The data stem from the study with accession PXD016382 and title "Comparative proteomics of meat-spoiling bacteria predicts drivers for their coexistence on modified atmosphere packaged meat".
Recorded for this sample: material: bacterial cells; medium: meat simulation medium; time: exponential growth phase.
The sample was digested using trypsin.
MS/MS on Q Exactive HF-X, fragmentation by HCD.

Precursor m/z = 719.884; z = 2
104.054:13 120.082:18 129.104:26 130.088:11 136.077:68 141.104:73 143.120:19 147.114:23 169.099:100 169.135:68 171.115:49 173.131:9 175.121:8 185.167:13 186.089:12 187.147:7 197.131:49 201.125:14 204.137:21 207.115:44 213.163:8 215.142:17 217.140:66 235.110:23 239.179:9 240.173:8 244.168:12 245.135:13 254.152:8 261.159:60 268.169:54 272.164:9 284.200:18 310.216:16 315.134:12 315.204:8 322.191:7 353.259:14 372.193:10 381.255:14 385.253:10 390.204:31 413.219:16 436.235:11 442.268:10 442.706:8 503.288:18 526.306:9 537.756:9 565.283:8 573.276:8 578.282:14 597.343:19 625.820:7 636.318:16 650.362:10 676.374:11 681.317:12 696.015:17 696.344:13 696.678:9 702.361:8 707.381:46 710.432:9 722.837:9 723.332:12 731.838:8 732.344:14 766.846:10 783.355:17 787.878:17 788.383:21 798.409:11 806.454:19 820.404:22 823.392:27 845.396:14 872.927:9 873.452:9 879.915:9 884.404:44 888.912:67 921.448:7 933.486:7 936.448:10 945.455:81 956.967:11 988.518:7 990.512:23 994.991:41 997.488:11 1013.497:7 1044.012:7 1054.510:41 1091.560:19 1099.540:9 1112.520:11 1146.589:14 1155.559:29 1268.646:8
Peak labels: y1 +R at 175.12, y2 +F at 322.19, y3 +N at 436.24, y4 +E at 565.28, y5 +A at 636.32, y6 +M[+15.9949] at 783.36, y7 +T at 884.40, y7++ at 442.71, y8 +L at 997.49, y9 +G at 1054.51, y10 +T at 1155.56, y10++ at 578.28, y11 +L at 1268.65, b2 +VA at 171.12, b3 +L at 284.20, b4 +T at 385.25, b5 +G at 442.27, y7-CH4SO at 820.40, y8-CH4SO at 933.49, y9-CH4SO at 990.51, y10-CH4SO at 1091.56, y11-H2O++ at 625.82, a2 at 143.12, imm M at 104.05, imm F at 120.08
Candidate: VALTGLTM[+15.9949]AENFR [very high, 99%]
Modified residues: oxidation on M8
Explained intensity: 21%
Measured neutral mass: 1437.753 Da
Probably mixed in: YAGQEVSFEGTDYLALHEK, charge 3, m/z 719.69; its peaks: y1 at 147.11, b2 at 235.11, y3 at 413.22, y4 at 526.31, y5 at 597.34, y6 at 710.43, y8 at 988.52, y10 at 1146.59